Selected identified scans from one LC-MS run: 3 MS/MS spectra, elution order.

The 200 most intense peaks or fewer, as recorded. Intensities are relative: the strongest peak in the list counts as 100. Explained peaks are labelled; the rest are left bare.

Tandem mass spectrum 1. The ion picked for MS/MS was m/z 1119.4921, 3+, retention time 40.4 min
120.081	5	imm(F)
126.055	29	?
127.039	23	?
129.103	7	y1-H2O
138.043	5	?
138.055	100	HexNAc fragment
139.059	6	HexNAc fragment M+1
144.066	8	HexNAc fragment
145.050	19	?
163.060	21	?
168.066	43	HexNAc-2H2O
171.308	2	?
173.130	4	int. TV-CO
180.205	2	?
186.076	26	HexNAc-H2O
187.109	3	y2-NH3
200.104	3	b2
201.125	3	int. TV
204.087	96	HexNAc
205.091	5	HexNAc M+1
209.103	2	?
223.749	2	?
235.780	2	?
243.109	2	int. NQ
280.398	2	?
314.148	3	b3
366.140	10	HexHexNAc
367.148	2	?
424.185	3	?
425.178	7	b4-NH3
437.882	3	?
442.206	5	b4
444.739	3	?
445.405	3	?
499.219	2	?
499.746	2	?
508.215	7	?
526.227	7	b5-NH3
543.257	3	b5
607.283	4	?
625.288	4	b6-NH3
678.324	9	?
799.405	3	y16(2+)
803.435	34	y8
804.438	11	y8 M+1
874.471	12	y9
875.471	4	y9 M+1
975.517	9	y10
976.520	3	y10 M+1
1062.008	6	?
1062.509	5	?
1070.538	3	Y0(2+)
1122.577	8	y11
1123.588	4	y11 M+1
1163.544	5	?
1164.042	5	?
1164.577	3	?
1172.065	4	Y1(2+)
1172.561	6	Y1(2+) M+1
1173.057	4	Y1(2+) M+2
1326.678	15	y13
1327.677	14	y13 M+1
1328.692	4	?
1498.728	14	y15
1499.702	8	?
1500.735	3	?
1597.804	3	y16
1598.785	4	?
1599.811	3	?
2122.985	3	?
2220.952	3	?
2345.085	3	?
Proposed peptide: QAN[Glycan:HexNAc2Hex5]QTVGDGFFTAPGRTTSGK
Confidence: 0.90
Competing matches: none

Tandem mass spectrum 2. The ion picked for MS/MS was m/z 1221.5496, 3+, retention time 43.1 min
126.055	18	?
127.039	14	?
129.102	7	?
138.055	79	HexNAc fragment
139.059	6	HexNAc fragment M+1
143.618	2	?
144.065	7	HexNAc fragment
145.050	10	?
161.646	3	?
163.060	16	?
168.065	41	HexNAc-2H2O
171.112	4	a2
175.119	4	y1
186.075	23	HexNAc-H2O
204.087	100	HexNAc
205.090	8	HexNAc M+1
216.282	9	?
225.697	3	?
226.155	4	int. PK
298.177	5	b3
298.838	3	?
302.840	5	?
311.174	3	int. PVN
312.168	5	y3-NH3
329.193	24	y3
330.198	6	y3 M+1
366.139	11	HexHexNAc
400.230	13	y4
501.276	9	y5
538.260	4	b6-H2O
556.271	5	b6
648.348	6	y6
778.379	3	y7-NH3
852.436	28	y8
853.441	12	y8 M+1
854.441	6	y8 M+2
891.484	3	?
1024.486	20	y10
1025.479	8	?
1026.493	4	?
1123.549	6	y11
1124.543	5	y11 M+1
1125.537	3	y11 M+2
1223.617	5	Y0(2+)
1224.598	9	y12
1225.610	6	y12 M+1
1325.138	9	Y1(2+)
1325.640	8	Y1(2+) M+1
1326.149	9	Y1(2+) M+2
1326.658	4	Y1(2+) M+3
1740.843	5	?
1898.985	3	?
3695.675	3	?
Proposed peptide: TPVNGSPKQANQTVGDGFFTAPGR + an N-glycan of composition HexNAc2Hex5 (+1216.423 Da) (site open)
Confidence: 0.90
Competing matches: none

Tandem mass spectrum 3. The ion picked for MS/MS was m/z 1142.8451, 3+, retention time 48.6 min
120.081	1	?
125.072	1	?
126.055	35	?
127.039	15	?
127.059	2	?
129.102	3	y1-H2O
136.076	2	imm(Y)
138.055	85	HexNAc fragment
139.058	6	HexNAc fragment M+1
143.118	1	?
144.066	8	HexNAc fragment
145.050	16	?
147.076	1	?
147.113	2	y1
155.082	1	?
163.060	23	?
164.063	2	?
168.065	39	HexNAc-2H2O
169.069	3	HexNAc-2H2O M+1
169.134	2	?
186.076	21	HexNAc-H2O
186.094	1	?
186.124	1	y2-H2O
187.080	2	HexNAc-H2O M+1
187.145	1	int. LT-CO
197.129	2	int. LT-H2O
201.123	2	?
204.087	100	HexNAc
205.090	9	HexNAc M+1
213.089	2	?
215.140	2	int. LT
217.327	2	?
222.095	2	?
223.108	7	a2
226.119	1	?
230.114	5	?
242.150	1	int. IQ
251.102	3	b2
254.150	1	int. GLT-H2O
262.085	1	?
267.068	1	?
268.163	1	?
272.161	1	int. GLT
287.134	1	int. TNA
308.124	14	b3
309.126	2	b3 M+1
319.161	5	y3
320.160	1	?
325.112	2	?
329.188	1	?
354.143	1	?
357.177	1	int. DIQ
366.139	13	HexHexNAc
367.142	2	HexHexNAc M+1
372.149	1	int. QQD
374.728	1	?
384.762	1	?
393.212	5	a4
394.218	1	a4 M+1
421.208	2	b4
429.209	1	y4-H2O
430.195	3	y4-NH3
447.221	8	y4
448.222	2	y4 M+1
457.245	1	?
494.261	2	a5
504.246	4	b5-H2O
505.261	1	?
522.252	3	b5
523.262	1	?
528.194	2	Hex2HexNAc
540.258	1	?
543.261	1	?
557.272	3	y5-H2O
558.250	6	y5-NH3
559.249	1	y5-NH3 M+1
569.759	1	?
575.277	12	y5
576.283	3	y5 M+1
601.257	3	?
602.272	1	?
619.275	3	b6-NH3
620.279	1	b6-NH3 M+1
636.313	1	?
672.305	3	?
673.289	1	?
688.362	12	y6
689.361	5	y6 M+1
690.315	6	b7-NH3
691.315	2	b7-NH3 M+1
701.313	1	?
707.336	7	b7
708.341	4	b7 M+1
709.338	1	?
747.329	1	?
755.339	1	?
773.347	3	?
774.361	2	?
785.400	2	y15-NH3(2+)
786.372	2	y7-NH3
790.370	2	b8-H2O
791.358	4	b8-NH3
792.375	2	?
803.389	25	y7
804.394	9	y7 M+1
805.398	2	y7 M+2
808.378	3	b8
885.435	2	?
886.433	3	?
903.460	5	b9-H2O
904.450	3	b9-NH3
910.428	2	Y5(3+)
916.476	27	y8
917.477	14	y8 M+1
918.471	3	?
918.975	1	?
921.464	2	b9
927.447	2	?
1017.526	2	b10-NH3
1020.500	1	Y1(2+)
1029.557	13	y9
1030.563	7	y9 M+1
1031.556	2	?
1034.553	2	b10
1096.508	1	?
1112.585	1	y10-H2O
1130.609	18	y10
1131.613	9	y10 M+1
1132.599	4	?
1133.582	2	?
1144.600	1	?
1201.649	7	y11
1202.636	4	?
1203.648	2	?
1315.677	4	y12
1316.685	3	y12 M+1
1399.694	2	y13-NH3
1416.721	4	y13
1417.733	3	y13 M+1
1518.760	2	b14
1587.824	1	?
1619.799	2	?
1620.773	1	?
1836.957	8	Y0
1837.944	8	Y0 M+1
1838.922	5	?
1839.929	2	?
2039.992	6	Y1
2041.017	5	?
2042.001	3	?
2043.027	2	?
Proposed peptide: SYGLTNATIIDIQQDGK plus an N-glycan near 1590 Da; its composition is open
Confidence: 0.90
Competing matches: none

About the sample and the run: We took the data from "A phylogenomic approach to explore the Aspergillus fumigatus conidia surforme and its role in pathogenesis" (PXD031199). Conditions of this sample: material: conidial surface peptides (trypsin shaving); medium: potato dextrose agar. Digestion enzyme: trypsin. MS used: Q Exactive HF.